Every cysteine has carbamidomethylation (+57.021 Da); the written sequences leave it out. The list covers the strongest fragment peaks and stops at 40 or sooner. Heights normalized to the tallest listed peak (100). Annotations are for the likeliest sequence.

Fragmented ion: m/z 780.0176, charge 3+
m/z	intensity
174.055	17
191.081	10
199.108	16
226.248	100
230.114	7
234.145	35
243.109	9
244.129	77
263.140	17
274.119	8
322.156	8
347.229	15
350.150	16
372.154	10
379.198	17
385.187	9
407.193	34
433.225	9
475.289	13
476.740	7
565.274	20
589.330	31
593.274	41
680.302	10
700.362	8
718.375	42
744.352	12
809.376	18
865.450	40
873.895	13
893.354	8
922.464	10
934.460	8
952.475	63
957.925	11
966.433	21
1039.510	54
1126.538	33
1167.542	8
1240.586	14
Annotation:
234.145 → y2
243.109 → internal NQ
244.129 → b3
263.140 → internal VY
274.119 → internal WS
322.156 → internal YW-28
347.229 → y3
350.150 → internal YW
372.154 → internal ENQ
379.198 → a4
407.193 → b4
433.225 → y7^2
475.289 → y4
476.740 → y8^2
565.274 → a5
589.330 → y5
593.274 → b5
680.302 → b6
700.362 → y6-18
718.375 → y6
865.450 → y7
934.460 → y8-18
952.475 → y8
957.925 → y16-17^2
966.433 → y16^2
1039.510 → y9
1126.538 → y10
1240.586 → y11
Best hit: SGVYWSW(kyn)NNNSSSFENQLSK 85%; or something unlisted 15%
Molecular formula: C102H144N28O36
Precursor error: +0.5 ppm
Backbone bonds with an ion: 14 of 19
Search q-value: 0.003
Precursor neutral mass: 2337.031 Da
Order not fixed by the main ion series: S1-V3, W7-N9, S19-K20

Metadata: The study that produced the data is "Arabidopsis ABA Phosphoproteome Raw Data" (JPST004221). The sample was taken from Arabidopsis thaliana. Sample conditions: strain: Col-0; genotype: wild type; material: shoot; treatment: abscisic acid (ABA); dose: 50 µM; time: 90 min; extract: phosphopeptide enrichment (HAMMOC). The protein sample was treated with trypsin for digestion. The instrument was Q Exactive, and the fragmentation method was HCD.